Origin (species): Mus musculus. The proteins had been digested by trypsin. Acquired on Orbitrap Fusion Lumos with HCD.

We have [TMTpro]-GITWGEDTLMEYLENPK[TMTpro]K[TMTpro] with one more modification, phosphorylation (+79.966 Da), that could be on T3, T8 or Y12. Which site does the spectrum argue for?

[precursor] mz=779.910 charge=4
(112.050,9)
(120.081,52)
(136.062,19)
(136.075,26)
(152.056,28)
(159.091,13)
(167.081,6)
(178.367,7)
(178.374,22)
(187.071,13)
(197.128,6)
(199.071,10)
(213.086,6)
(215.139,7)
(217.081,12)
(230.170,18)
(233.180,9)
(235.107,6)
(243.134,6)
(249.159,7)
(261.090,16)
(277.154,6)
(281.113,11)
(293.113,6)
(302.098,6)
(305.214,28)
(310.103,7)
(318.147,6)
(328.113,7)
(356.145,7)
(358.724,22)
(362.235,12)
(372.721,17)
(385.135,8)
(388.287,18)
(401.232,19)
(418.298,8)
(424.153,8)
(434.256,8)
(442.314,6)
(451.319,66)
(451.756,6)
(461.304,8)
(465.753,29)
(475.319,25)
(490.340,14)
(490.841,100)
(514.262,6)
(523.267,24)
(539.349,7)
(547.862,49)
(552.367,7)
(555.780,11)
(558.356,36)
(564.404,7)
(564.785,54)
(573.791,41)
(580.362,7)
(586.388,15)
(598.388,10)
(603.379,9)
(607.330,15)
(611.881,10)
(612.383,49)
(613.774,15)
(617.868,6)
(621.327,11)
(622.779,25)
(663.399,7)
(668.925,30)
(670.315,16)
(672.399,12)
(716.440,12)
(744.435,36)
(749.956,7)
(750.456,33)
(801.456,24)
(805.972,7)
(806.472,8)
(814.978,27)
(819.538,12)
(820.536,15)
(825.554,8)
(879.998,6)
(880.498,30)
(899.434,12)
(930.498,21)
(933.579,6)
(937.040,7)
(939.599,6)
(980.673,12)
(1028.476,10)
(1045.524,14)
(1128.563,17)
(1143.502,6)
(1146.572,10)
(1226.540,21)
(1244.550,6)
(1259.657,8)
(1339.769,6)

Modified at T3: [TMTpro]-GIT[Phospho]WGEDTLMEYLENPK[TMTpro]K[TMTpro]. b5 at 899.434, b6 at 1028.476 and b7 at 1143.502: consistent with T3, not with T8. Ion(s) y7^2 at 750.456, y8^2 at 814.978 and y9^2 at 880.498: match for T3, no match for Y12.

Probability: 99%
Fragment ions: y1 at 451.319, y2^2 at 442.314, y3 at 980.673, y3^2 at 490.841, y4^2 at 547.862, y5^2 at 612.383, y6^2 at 668.925, y7^2 at 750.456, y8^2 at 814.978, y9^2 at 880.498, y10^2 at 937.040, b1 at 362.235, b2 at 475.319, b5 at 899.434, b6 at 1028.476, b7 at 1143.502, b8 at 1244.550, y4-17^2 at 539.349, y5-18^2 at 603.379, y8-18^2 at 805.972, y8-17^2 at 806.472, b3-98 at 558.356, b4-98 at 744.435, b5-98 at 801.456, b6-98 at 930.498, b7-98 at 1045.524, b8-98 at 1146.572, b8-18 at 1226.540, b9-98 at 1259.657, int(GE) at 187.071, int(TL-18) at 197.128, int(DT-18) at 199.071, int(TL) at 215.139, int(DT) at 217.081, int(LE) at 243.134, int(YL-28) at 249.159, int(ME) at 261.090, int(YL) at 277.154, int(EY) at 293.113, int(GED) at 302.098, int(MEY) at 424.153, immonium Y at 136.075, immonium W at 159.091, whole tag at 305.214